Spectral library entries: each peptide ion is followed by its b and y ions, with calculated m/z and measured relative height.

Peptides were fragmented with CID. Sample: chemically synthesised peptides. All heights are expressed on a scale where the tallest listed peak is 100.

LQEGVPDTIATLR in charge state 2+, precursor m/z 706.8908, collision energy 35
242.150 4 b2
288.203 1 y2
337.713 1 y6++
371.193 3 b3
389.251 1 y3
395.227 1 y7++
428.214 1 b4
443.753 1 y8++
460.288 2 y4
493.287 1 y9++
521.798 1 y10++
527.282 26 b5
573.372 1 y5
586.320 1 y11++
624.335 1 b6
650.349 2 y12++
674.420 2 y6
739.362 1 b7
789.446 1 y7
840.410 1 b8
886.499 100 y8
953.494 2 b9
985.568 2 y9
1024.531 1 b10
1042.589 8 y10
1125.579 1 b11
1171.632 13 y11
1238.663 1 b12
1299.690 1 y12

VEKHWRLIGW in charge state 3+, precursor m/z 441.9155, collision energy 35
179.110 1 b3++
205.097 20 y1
229.118 7 b2
247.640 3 b4++
262.119 25 y2
322.698 1 y5++
340.679 2 b5++
357.213 2 b3
375.203 2 y3
415.737 3 y6++
418.730 8 b6++
475.272 14 b7++
484.267 16 y7++
488.287 1 y4
494.272 2 b4
531.814 57 b8++
548.314 32 y8++
560.325 100 b9++
612.835 65 y9++
644.388 4 y5
680.352 1 b5
830.467 6 y6
836.453 1 b6
949.537 1 b7
967.526 3 y7

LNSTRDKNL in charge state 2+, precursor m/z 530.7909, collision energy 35
228.134 18 b2
246.145 12 y2
315.166 5 b3
344.175 1 b6++
374.240 13 y3
408.222 18 b7++
416.214 1 b4
417.227 24 y7++
465.244 100 b8++
474.249 83 y8++
489.267 4 y4
572.315 6 b5
645.368 3 y5
687.342 17 b6
746.416 8 y6
815.437 46 b7
833.448 33 y7
929.480 1 b8
947.490 2 y8

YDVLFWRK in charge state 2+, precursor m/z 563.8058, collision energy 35
279.098 21 b2
303.214 10 y2
318.684 5 y4++
375.227 5 y5++
378.166 24 b3
424.761 100 y6++
482.274 16 y7++
489.293 29 y3
491.250 10 b4
636.362 70 y4
638.318 4 b5
749.446 48 y5
824.398 2 b6
848.514 16 y6
963.541 4 y7
980.499 10 b7

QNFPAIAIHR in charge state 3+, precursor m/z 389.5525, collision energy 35
156.593 3 y2++
175.119 22 y1
213.135 12 y3++
243.109 7 b2
248.653 60 y4++
305.195 32 y5++
312.178 34 y2
340.714 44 y6++
389.240 3 y7++
390.177 1 b3
425.262 62 y3
462.774 100 y8++
496.299 85 y4
519.796 9 y9++
558.267 17 b5
609.383 41 y5
671.351 9 b6
680.420 11 y6
742.388 3 b7
777.473 1 y7
855.472 1 b8

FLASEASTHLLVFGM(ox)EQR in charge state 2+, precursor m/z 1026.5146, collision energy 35
303.178 4 y2
332.197 1 b3
419.229 1 b4
432.220 2 y3
529.269 1 b10++
548.271 1 b5
579.255 2 y4
619.309 2 b6
623.324 2 y10++
635.346 1 b12++
636.277 18 y5
673.848 1 y11++
706.341 1 b7
717.364 1 y12++
737.390 1 b14++
752.882 6 y13++
783.345 47 y6
807.388 2 b8
810.908 1 b15++
860.920 10 y15++
875.429 1 b16++
882.414 35 y7
896.438 18 y16++
939.459 1 b17++
944.447 19 b9
952.980 2 y17++
995.498 100 y8
1057.531 32 b10
1108.582 25 y9
1170.615 37 b11
1245.641 24 y10
1269.684 48 b12
1346.688 13 y11
1416.752 20 b13
1433.721 14 y12
1473.774 3 b14
1504.758 9 y13
1620.809 2 b15
1633.800 1 y14
1720.832 1 y15
1749.852 3 b16
1791.869 1 y16
1877.910 2 b17